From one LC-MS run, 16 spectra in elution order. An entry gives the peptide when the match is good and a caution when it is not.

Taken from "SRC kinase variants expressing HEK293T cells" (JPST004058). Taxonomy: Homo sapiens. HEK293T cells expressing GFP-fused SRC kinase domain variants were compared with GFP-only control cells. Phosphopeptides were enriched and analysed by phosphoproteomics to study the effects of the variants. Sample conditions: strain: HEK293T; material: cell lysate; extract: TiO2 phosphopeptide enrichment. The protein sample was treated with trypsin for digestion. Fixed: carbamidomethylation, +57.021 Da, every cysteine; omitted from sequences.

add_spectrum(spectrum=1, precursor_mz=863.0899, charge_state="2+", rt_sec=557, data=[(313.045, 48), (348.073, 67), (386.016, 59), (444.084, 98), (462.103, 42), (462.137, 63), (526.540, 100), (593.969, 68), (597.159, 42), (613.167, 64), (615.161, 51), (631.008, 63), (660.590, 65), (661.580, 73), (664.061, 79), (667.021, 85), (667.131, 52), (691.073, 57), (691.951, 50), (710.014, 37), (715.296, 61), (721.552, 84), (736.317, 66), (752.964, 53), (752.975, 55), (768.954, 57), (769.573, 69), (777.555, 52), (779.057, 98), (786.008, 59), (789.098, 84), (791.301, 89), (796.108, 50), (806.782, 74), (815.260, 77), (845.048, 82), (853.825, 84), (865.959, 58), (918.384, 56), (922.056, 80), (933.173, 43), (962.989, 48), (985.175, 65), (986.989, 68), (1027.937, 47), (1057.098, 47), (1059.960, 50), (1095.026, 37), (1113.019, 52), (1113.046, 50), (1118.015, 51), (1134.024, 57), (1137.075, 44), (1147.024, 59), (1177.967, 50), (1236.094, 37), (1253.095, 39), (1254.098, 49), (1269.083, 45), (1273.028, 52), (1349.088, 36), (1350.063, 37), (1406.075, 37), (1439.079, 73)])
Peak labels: none
Peptide call: unidentified

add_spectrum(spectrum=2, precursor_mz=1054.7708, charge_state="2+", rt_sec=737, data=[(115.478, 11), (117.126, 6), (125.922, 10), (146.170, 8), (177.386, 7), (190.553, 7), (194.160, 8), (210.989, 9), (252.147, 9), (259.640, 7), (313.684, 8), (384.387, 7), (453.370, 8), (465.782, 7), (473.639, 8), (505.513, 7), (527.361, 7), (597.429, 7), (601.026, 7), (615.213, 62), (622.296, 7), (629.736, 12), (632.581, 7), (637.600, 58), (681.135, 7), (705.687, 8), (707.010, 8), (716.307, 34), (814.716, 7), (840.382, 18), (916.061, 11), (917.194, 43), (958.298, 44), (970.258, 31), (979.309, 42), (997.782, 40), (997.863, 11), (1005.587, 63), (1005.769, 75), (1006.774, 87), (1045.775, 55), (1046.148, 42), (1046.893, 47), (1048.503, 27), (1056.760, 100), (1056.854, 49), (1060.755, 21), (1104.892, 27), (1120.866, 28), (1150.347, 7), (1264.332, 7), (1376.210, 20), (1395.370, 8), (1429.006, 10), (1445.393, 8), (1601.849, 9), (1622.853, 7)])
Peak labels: none
Peptide call: unknown

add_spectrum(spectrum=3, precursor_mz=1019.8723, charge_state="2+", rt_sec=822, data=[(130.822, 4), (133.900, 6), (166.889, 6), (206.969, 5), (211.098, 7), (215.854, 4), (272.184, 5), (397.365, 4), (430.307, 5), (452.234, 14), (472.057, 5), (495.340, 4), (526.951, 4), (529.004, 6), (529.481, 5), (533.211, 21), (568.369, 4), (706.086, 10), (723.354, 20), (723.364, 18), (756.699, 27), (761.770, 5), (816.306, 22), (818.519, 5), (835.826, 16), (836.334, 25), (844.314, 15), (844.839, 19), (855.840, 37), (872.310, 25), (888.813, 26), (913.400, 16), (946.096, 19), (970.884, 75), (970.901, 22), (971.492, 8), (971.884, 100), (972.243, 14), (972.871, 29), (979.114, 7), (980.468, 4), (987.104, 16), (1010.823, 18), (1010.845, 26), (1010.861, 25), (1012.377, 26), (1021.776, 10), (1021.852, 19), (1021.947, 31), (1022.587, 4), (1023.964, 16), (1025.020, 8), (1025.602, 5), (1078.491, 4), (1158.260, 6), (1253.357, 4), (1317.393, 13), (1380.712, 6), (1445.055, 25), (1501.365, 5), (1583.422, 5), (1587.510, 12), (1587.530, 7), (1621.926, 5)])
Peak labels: y4 (452.234), y6 (723.354), y14-H3PO4++ (855.840), p-H3PO4++ (970.884), p-H2O++ (1010.861), b12 (1587.510)
Peptide call: DDY[Phospho]PSRGYS[Phospho]DRDGYGR (unlikely) / DDYPSRGY[Phospho]S[Phospho]DRDGYGR (unlikely) / DDYPS[Phospho]RGYS[Phospho]DRDGYGR (unlikely) / DDYPS[Phospho]RGY[Phospho]SDRDGYGR (unlikely)

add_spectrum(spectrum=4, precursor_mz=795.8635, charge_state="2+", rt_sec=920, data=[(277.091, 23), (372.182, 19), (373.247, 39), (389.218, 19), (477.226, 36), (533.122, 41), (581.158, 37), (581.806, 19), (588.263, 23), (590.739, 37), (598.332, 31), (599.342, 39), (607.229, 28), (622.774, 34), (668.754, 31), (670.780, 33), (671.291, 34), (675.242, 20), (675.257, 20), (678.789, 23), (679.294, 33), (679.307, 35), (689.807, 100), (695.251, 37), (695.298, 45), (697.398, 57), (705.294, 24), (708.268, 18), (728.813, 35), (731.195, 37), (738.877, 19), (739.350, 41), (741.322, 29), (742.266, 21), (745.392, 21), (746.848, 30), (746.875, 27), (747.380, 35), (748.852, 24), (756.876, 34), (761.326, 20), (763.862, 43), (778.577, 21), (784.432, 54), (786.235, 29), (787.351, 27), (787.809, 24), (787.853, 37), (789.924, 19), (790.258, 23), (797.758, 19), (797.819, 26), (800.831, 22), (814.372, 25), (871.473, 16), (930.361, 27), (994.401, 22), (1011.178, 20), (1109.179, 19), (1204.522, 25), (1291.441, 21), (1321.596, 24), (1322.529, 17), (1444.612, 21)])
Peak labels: y4 (477.226), b5 (598.332), b11-NH3++ (670.780), b11++ (679.294), b6 (697.398), p-H3PO4++ (746.875), p-H3PO4++ M+1 (747.380), b7 (784.432), p-NH3++ (787.351), p-NH3++ M+1 (787.853), b12 (1444.612)
Peptide call: RLAEQVSSY[Phospho]NESK (likely) / RLAEQVSS[Phospho]YNESK (unlikely)

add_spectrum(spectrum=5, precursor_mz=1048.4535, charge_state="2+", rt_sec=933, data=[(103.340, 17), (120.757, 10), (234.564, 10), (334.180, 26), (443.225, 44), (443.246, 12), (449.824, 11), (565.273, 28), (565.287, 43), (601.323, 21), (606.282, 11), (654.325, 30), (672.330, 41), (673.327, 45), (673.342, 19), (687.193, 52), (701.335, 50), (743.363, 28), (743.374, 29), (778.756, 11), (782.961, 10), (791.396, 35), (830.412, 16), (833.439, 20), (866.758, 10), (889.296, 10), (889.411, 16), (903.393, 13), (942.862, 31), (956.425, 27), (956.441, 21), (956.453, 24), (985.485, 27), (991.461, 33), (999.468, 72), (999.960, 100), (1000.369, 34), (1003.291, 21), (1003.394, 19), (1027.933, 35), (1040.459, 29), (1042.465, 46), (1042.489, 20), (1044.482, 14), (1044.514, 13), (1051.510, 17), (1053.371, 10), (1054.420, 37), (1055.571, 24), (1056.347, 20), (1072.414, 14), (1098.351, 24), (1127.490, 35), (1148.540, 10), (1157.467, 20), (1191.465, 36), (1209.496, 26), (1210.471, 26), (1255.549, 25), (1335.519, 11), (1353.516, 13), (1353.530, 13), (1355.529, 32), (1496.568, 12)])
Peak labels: none
Peptide call: unassigned

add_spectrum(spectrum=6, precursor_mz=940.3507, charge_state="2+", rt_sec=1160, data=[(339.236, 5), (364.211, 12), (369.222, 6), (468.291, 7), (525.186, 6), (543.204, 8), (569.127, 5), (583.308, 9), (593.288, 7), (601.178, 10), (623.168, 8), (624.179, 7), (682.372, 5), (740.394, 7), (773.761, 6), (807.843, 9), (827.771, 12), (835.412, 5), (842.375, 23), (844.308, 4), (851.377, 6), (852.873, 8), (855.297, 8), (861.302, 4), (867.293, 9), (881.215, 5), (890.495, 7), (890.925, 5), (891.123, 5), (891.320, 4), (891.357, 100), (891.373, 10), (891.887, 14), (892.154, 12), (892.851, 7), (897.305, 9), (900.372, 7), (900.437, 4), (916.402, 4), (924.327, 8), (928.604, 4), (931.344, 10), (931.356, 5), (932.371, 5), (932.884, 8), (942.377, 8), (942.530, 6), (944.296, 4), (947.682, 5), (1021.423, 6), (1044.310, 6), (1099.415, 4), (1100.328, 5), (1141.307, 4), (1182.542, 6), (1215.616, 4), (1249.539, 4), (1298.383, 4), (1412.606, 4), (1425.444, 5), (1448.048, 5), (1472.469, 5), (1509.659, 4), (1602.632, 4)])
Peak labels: none
Peptide call: no confident match

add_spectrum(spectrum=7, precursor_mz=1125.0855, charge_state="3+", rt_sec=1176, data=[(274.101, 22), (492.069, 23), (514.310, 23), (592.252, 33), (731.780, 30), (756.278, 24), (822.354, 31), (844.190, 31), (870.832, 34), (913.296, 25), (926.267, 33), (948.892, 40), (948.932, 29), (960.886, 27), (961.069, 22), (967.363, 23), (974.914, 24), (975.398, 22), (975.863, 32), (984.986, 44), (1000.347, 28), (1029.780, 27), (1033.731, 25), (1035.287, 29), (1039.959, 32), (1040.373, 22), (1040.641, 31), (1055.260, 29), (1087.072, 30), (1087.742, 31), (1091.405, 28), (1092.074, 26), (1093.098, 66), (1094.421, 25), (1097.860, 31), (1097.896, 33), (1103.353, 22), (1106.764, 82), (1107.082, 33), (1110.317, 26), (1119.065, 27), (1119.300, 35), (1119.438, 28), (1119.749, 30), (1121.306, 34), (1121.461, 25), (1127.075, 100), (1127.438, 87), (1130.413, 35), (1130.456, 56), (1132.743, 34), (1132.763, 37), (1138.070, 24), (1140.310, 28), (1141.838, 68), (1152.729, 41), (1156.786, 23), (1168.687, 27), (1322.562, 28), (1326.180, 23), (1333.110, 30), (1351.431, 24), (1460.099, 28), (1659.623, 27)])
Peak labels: none
Peptide call: none found

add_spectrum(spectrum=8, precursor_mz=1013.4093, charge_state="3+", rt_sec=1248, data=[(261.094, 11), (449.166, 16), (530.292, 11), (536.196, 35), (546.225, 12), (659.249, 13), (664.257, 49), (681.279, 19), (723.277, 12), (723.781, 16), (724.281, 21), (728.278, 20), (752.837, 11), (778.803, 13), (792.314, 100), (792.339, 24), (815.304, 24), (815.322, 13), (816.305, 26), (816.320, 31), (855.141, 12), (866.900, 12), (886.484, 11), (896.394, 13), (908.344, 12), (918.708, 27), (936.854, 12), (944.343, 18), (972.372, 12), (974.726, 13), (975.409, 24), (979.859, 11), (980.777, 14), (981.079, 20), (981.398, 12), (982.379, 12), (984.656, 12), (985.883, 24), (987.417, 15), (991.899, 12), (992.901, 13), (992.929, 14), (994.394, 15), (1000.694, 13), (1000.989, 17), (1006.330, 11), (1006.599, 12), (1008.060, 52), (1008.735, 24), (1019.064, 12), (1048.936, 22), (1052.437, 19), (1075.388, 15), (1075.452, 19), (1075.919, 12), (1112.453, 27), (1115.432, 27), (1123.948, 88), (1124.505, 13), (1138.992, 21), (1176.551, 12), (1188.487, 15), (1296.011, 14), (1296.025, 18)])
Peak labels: b4 (449.166), b5 (536.196), y11-H3PO4++ (546.225), y12++ (659.249), b6 (664.257), y13++ (723.277), y13++ M+1 (723.781), y13++ M+2 (724.281), y7 (728.278), b7 (792.314), y8 (815.304), y9 (944.343), b9 (1052.437), y10 (1075.388), y20-NH3++ (1115.432), y20++ (1123.948), y21-H3PO4++ (1138.992)
Peptide call: [Gln->pyro-Glu]-QSSYSQQPYNNQGQQQNMESSGS[Phospho]QGGR (possible) / [Gln->pyro-Glu]-QSSYSQQPYNNQGQQQNMESS[Phospho]GSQGGR (unlikely) / [Gln->pyro-Glu]-QSSYSQQPYNNQGQQQNMES[Phospho]SGSQGGR (unlikely)

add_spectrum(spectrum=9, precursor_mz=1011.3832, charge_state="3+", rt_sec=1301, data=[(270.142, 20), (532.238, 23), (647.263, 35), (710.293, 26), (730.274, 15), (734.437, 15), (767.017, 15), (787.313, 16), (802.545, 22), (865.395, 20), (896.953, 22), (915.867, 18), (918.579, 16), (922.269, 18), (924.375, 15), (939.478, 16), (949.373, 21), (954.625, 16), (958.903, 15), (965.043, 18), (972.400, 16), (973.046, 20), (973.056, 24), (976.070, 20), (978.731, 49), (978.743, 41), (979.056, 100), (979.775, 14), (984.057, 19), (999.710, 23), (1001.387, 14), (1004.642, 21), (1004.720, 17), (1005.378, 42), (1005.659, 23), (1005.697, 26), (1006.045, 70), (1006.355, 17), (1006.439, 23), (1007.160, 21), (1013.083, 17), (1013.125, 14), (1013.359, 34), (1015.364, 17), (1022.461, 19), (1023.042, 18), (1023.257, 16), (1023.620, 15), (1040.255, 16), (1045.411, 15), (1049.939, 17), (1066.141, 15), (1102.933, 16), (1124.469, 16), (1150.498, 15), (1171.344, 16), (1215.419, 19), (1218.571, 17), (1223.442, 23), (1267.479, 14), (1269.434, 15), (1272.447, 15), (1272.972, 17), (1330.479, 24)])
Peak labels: b3-H2O (270.142), y5 (647.263), b9 (949.373), p-H3PO4+++ (978.731), p-H2O+++ (1005.378), p-NH3+++ (1005.697), y8 (1015.364), y20++ (1215.419), y21-H3PO4++ (1223.442), y21++ (1272.447)
Peptide call: SSLSNNECGSLDKTS[Phospho]PEMS[Phospho]NSNNDER (unlikely) / SSLSNNECGSLDKTS[Phospho]PEMSNS[Phospho]NNDER (unlikely)

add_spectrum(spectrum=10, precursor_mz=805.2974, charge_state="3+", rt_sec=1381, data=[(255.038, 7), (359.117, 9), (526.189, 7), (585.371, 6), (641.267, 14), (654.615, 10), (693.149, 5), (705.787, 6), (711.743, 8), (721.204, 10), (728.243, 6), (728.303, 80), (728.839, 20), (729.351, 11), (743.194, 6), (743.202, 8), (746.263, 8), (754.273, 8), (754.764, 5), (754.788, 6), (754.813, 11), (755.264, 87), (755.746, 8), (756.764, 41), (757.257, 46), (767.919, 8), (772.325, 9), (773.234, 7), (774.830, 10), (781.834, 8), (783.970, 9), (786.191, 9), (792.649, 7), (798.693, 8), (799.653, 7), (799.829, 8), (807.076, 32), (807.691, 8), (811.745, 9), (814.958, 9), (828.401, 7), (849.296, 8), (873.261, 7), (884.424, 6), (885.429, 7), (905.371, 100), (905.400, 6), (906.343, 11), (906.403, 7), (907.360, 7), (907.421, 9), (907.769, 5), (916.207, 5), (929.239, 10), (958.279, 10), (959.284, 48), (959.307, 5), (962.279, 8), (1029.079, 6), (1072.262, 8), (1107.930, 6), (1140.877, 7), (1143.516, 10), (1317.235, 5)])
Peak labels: none
Peptide call: not identified

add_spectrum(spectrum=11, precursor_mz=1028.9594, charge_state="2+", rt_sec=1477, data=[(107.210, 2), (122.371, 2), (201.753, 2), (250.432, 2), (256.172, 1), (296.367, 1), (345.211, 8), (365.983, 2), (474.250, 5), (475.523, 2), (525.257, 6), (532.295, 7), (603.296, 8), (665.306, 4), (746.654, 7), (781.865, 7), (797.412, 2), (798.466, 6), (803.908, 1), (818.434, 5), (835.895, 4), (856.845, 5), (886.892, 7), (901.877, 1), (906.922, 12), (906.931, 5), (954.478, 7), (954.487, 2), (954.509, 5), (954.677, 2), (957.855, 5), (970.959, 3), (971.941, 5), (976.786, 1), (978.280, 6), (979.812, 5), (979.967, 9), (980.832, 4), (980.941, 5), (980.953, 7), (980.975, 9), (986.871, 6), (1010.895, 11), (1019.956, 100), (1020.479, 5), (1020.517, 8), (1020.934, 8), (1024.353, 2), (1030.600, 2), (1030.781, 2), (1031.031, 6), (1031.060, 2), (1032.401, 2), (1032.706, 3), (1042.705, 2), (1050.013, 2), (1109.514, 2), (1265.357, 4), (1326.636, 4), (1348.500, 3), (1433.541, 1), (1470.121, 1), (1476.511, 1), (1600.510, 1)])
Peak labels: y3 (345.211), y4 (474.250), y5 (603.296), b14++ (856.845), y15++ (906.922), y8 (954.487), p-H3PO4++ (979.967), p-H2O++ (1019.956)
Peptide call: EDGSKY[Phospho]ETIHLTEEPTK (probable)

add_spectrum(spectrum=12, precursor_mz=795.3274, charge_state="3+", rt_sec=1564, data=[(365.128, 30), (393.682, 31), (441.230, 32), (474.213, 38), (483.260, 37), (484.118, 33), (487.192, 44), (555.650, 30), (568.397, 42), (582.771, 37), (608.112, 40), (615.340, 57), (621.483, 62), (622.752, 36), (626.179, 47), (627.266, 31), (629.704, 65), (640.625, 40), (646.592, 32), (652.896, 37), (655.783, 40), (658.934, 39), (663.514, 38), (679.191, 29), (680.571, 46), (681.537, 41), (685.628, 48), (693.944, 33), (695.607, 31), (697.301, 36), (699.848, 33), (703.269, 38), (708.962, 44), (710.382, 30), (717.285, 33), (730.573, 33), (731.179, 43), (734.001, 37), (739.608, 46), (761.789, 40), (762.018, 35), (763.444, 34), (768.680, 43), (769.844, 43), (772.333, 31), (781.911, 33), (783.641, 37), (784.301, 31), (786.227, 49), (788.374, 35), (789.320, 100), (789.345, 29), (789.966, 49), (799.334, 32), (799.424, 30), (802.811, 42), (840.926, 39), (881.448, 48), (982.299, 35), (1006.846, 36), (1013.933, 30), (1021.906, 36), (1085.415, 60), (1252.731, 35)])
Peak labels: y8++ (441.230), b4 (474.213), b7++ (487.192), y6 (615.340), y10++ (655.783), y11-H2O++ (697.301), p-H2O+++ (789.320), y8 (881.448)
Peptide call: SKEEY[Phospho]QQTWY[Phospho]HEGPNSLK (likely) / S[Phospho]KEEYQQTWY[Phospho]HEGPNSLK (unlikely) / SKEEYQQT[Phospho]WY[Phospho]HEGPNSLK (unlikely)

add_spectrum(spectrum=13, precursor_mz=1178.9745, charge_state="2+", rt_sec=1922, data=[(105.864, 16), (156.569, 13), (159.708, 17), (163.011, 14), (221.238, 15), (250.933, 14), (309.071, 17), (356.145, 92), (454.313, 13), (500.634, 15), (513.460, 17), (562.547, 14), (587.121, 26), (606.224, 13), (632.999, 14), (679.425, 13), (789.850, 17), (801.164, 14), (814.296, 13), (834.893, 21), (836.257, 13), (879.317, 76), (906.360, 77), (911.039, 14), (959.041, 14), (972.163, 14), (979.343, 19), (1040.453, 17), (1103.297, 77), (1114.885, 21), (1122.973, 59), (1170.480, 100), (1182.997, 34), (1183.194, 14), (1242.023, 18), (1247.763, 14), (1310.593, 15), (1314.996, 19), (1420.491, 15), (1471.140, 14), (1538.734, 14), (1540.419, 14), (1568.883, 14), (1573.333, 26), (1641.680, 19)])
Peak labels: none
Peptide call: unidentified

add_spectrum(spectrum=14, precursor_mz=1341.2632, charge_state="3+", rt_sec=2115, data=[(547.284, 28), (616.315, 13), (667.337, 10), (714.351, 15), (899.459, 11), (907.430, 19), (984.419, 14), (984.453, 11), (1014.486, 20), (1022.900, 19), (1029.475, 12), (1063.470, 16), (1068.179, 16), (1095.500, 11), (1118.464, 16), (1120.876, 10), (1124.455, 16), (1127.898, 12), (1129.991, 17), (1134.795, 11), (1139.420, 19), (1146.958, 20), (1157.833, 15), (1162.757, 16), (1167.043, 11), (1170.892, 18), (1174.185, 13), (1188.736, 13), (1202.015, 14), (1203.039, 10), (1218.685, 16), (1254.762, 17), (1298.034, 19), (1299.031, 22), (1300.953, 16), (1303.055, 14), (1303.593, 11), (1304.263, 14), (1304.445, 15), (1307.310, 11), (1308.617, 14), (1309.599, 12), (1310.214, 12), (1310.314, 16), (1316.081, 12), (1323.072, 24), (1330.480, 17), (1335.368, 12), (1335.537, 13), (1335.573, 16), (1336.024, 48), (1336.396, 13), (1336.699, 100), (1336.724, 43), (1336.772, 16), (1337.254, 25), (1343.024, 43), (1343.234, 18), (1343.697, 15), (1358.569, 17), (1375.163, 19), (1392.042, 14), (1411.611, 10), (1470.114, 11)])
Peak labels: none
Peptide call: not identified

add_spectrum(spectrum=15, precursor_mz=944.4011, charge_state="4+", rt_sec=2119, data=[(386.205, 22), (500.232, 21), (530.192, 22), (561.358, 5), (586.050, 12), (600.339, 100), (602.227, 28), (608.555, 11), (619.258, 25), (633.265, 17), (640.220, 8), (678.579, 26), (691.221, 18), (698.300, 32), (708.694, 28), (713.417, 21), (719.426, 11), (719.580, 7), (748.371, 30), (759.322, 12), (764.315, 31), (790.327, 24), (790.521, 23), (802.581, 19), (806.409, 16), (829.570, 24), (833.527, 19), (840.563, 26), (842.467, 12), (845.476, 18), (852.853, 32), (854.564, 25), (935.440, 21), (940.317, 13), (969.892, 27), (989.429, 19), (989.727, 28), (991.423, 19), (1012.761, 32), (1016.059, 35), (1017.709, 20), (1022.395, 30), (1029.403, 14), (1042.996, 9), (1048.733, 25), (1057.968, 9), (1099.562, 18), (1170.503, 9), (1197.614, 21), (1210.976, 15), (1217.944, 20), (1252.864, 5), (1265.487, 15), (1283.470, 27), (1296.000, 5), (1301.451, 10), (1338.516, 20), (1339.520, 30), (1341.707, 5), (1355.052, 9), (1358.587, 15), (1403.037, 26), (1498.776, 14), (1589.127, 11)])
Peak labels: y3-H2O (386.205), int EIEQ (500.232), y5 (600.339), b11++ (633.265), y6 (713.417), y14-H3PO4++ (806.409), y7 (842.467), y16-H3PO4++ (935.440), b9 (991.423), y9 (1099.562), b11 (1265.487), b24++ (1338.516), y11 (1341.707), b25++ (1403.037)
Peptide call: NGFPHPEPDCNPSEAASEES[Phospho]NSEIEQEIPVEQK (unlikely) / NGFPHPEPDCNPSEAASEESNS[Phospho]EIEQEIPVEQK (unlikely) / NGFPHPEPDCNPS[Phospho]EAASEESNSEIEQEIPVEQK (unlikely) / NGFPHPEPDCNPSEAAS[Phospho]EESNSEIEQEIPVEQK (unlikely)

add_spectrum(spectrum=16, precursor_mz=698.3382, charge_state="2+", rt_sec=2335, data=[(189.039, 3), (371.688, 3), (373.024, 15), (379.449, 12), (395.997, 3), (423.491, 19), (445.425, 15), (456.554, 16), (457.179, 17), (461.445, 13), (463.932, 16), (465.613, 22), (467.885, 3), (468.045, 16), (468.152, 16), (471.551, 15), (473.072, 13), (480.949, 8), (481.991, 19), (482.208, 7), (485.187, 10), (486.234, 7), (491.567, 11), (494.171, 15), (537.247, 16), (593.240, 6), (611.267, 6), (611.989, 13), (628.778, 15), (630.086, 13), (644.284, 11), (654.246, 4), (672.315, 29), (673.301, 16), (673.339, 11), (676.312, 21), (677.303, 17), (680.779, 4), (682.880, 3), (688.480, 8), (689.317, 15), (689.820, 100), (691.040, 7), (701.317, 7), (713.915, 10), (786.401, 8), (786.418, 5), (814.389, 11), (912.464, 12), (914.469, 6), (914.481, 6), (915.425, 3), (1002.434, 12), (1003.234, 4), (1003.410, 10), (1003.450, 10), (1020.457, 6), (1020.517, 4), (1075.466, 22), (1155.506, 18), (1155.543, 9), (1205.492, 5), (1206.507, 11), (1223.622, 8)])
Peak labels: none
Peptide call: none found